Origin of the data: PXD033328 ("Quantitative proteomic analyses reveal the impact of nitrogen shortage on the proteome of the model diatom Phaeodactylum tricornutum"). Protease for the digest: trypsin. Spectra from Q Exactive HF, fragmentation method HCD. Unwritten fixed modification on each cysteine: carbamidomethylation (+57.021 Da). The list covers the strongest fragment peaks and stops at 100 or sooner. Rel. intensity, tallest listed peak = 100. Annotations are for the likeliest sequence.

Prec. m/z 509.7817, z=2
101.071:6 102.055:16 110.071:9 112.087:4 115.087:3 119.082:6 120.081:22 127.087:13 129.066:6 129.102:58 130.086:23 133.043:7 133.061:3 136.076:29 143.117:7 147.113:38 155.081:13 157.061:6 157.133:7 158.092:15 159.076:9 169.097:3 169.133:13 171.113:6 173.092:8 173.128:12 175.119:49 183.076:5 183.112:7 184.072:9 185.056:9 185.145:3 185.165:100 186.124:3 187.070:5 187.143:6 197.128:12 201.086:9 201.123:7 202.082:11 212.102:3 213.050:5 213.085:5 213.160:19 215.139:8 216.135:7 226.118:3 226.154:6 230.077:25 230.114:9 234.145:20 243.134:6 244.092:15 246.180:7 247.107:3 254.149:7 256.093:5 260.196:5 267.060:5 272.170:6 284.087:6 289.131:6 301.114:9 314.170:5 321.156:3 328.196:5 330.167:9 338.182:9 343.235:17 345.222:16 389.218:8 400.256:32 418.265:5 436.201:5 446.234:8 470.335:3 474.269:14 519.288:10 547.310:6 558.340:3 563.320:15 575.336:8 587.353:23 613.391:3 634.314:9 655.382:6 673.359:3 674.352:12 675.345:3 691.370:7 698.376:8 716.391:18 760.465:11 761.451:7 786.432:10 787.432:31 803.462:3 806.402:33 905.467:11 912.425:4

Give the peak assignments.
101.071 -> Q immonium; 129.102 -> y1-H2O; 130.086 -> y1-NH3; 136.076 -> Y immonium; 147.113 -> y1; 185.165 -> a2; 213.160 -> b2; 246.180 -> y2; 254.149 -> int GPV; 343.235 -> y3; 400.256 -> y4; 563.320 -> y5; 674.352 -> y6-NH3; 691.370 -> y6; 806.402 -> y7; 905.467 -> y8

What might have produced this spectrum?
LVDQYGPVK
Probability correct: 0.99
Other candidates: none in contention
Likely also present: NDAELEGIR, 2+, precursor 508.75. Ions: 175.119 -> y1; 230.077 -> b2; 301.114 -> b3; 345.222 -> y3; 474.269 -> y4; 587.353 -> y5; 716.391 -> y6; 787.432 -> y7